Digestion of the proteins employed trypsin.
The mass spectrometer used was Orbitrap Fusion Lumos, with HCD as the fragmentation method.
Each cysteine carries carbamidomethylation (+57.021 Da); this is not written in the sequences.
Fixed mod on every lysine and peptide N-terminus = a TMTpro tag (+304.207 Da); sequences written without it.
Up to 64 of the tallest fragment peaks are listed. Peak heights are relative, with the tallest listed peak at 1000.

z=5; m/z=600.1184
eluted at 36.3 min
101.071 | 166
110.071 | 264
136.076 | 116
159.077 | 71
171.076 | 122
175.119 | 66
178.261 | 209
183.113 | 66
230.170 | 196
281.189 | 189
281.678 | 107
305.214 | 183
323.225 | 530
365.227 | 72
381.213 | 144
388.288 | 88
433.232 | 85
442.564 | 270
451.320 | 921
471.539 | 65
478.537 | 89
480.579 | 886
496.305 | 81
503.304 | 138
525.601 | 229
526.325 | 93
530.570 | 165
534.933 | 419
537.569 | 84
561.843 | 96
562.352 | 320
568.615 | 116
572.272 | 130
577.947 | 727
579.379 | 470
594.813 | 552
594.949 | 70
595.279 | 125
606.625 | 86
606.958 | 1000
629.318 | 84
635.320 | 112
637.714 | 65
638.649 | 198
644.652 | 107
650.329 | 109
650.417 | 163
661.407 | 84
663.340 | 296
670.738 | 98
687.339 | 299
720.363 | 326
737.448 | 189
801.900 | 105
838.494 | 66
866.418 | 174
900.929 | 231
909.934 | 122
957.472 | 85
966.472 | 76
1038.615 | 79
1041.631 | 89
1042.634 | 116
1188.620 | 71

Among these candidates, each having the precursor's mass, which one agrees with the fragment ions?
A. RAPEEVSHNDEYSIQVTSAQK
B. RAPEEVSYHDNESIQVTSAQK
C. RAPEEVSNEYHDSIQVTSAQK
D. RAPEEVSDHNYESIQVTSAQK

Best fit: D
Matched b and y ions per candidate: 14 for A, 15 for B, 13 for C and 20 for D.

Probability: 0.99
Labelled peaks:
606.958: b(13)+++
451.320: y(1)
480.579: b(10)+++
577.947: b(12)+++
594.813: b(8)++
579.379: y(2)
534.933: b(11)+++
720.363: b(10)++
562.352: y(2)-NH3
687.339: b(15)+++
663.340: b(9)++
442.564: b(9)+++
110.071: imm(H)
900.929: b(13)-H2O++
737.448: y(4)
305.214: whole tag
866.418: b(12)++
101.071: imm(Q)
650.417: y(3)
909.934: b(13)++
136.076: imm(Y)
281.678: y(2)-NH3++
644.652: b(14)+++
801.900: b(11)++
957.472: b(14)-H2O++
966.472: b(14)++
1188.620: b(8)
159.077: int. SA
838.494: y(5)